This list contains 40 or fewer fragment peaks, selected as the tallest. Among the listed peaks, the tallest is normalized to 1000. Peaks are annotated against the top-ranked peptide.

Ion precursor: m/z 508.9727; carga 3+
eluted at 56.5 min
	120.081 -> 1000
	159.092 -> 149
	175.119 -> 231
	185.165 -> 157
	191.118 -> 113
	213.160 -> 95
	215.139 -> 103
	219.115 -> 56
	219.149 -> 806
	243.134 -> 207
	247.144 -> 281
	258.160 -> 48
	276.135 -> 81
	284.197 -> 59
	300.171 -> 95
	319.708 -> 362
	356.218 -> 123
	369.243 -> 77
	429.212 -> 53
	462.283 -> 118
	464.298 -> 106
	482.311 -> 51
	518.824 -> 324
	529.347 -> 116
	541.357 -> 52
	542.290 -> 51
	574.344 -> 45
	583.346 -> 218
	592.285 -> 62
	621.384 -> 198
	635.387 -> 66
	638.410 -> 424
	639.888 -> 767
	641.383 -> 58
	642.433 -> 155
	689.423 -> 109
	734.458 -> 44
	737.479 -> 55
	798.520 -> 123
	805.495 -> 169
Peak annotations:
120.081: imm(F)
219.149: a2
639.888: y10²⁺
638.410: y5
319.708: y5²⁺
518.824: y8²⁺
247.144: b2
175.119: y1
583.346: y9²⁺
243.134: internal LE
621.384: y5-NH3
185.165: internal VL-CO
159.092: imm(W)
356.218: internal LEL
462.283: y7²⁺
689.423: y11²⁺
464.298: internal PPIR
215.139: internal LE-CO
213.160: internal VL
300.171: internal LW
369.243: y6²⁺
737.479: y6
429.212: internal ELW
541.357: y4
574.344: y9-H2O²⁺
Peptide candidates:
- FVLELWVPPIRR: 99%
Modified residues: none | Formula: C75H117N19O15 | Error: -0.9 ppm | Explained intensity: 83% | Observed mass: 1523.896 Da
Likely interfering peptide: AFGVIGLLAR, charge 2, m/z 508.82; its peaks: b2 219.115, b3 276.135, y5 529.347, y6 642.433, y8 798.520

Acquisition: The analysed material came from Frankia alni ACN14a. Recorded for this sample: strain: ACN14a. Protease: trypsin. Mass spectrometer used: Q Exactive.